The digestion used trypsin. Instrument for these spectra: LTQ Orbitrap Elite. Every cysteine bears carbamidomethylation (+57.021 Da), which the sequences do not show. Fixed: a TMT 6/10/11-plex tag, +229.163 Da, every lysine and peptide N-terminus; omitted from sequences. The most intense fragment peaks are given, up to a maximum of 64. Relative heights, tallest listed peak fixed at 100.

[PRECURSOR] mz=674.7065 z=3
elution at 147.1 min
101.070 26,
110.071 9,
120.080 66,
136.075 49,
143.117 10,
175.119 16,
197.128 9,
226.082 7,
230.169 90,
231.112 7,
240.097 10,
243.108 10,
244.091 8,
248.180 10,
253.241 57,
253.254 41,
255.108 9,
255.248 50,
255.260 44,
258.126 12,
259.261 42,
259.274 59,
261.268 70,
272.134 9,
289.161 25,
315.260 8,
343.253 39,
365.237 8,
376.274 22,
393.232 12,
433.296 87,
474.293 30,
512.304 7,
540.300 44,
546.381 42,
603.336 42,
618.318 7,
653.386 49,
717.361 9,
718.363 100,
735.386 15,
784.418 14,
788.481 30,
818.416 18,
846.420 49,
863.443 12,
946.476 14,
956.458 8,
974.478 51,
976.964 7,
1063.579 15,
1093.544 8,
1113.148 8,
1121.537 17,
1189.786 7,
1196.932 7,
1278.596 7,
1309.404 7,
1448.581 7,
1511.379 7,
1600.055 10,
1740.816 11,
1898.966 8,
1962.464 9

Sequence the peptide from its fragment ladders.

Precursor at m/z 674.7065 and 3+, hence neutral mass 2021.098 Da.

y series, read from the C-terminus, starting from water plus a proton (19.018):
y1 376.274: +357.256 = K(+229.16)
y2 433.296: +57.022 = G
y3 546.381: +113.085 = L/I
y5 788.481: +242.100 = tentatively N + Q, order unknown
Subtracting the last y ion from MH+: 1233.62 = an unresolved gap

b ions: N-terminus first, starting mass one proton (1.007):
b1 343.253: +342.246 = L/I with the terminal +229.16
b2 474.293: +131.040 = M
b3 603.336: +129.043 = E
b4 718.363: +115.027 = D
b5 846.420: +128.057 = Q
b6 974.478: +128.058 = Q
b7 1121.537: +147.059 = F

Given the precursor mass, the b ion at 1121.537 and the y ion at 788.481 break bonds that are 113.09 apart: L/I

These singly charged ions give only part of the sequence: LMEDQQFL[242.100 Da]LGK. L = Leu or Ile.

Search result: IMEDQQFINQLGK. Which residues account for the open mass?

242.100: NQ, 242.102 by calculation
Its calculated mass is 2021.102 Da, and the precursor gives 2021.098.

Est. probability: 99%
Labelled peaks:
ion	m/z
y_1+	376.274
y_2+	433.296
y_3+	546.381
y_5+	788.481
b_1+	343.253
b_2+	474.293
b_3+	603.336
b_4+	718.363
b_5+	846.420
b_6+	974.478
b_7+	1121.537
a_1+	315.260
Imm-Q	101.070
Imm-F	120.080
intact tag	230.169